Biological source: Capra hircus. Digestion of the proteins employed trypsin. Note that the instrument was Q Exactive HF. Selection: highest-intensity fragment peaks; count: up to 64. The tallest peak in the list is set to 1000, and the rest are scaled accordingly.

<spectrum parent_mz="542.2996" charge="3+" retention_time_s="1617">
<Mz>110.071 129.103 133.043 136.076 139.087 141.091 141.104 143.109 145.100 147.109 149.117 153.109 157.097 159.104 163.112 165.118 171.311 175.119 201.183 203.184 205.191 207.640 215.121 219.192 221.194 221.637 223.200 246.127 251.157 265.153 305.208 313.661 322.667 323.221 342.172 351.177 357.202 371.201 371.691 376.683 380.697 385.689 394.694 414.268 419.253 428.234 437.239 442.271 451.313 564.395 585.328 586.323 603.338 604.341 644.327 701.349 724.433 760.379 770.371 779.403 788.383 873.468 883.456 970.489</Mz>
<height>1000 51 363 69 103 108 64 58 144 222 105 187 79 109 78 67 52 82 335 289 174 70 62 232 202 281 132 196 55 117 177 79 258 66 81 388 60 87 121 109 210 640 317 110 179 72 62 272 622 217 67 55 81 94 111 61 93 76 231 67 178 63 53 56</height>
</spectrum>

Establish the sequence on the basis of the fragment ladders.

Precursor: m/z 542.2996; charge: 3+; neutral mass: 1623.877 Da.

y-ion series, C-terminus onward, starting at 19.018 (water plus a proton):
y1 451.313: +432.295 = K(+304.21)
y2 564.395: +113.082 = L/I
y3 724.433: +160.038 = C(+57.02)
From the last y ion up to MH+: 900.45 = a gap, not read here

b ions, from the N-terminus, starting at a proton (1.007):
b1 442.271: +441.264 = H with the terminal +304.21
b3 644.327: +202.056 = maybe D + S; order not shown
b4 701.349: +57.022 = G
b5 788.383: +87.034 = S

Across the two ladders, b 788.383 to the complement of y 724.433: 113.08 = L/I

Together the steps give [iTRAQ8plex]-H[202.056 Da]GSLC[Carbamidomethyl]LK[iTRAQ8plex], with each open stretch written as its mass. Mass does not tell L from I, so L stands for either.

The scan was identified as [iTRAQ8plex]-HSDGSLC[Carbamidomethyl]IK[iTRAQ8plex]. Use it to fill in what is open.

202.056 = SD (calculated 202.059)
Total: 1623.886 Da calculated, 1623.877 Da from the precursor.

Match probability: 99%
Interpreted peaks:
451.31,y1
564.40,y2
724.43,y3
419.25,y4++
442.27,b1
221.64,b1++
265.15,b2++
644.33,b3
322.67,b3++
701.35,b4
351.18,b4++
788.38,b5
394.69,b5++
313.66,b3-H2O++
342.17,b4-H2O++
770.37,b5-H2O
385.69,b5-H2O++
883.46,b6-H2O
414.27,a1
110.07,immonium H
133.04,immonium C(cam)